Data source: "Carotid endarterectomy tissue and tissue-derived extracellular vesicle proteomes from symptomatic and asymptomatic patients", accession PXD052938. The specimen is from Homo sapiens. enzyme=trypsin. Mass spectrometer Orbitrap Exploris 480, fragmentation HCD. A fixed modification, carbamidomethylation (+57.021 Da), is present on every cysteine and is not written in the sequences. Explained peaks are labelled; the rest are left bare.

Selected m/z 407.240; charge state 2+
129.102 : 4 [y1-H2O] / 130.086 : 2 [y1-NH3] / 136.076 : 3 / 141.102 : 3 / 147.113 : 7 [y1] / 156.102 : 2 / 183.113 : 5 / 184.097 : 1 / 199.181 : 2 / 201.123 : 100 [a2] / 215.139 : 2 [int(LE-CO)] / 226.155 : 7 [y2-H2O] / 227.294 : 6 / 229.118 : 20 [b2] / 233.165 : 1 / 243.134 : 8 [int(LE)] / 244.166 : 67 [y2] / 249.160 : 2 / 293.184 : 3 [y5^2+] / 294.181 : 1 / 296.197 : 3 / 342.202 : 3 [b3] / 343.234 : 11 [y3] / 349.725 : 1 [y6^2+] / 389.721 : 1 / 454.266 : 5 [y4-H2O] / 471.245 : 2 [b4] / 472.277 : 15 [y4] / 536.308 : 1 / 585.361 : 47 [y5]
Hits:
#1 DLLEVPK [0.99]
Mods: none | Calculated monoisotopic mass: 812.4644 Da | Matched intensity: 91% | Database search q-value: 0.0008 | Protein match: Leiomodin-1 (LMOD1, P29536) | Protein positions: 494-500 | Organism: Homo sapiens | Order taken from the database: none